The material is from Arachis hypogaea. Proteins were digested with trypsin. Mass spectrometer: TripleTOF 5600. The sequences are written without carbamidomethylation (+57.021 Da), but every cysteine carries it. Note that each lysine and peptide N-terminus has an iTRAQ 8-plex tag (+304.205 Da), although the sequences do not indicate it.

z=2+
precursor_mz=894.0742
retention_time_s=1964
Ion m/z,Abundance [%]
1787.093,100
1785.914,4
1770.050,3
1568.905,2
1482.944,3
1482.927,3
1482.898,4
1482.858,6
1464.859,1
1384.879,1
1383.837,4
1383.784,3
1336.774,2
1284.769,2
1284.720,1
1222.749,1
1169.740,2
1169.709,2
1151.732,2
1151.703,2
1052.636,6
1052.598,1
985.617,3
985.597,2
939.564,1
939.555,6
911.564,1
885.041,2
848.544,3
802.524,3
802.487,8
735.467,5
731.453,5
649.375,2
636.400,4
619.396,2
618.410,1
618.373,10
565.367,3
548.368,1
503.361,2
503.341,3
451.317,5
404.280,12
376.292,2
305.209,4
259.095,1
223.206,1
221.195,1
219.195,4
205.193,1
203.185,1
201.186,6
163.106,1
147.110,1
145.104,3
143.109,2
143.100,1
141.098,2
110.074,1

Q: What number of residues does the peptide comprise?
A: 11 residues long.

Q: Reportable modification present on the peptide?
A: Negative.

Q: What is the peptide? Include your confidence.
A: VVDLAHLVANK (0.99)

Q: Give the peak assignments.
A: prec (1787.09), b1 (404.28), b3 (618.37), b5 (802.49), b7 (1052.64), b6 (939.56), b4 (731.45), y1 (451.32), y4 (735.47), y3 (636.40), y10 (1383.84), y5 (848.54), y2 (565.37), b2 (503.34), y6 (985.62), y9 (1284.77), y8 (1169.74), prec-18^2 (885.04), b8 (1151.70), b10 (1336.77), a1 (376.29), imm H (110.07), b9 (1222.75), a6 (911.56)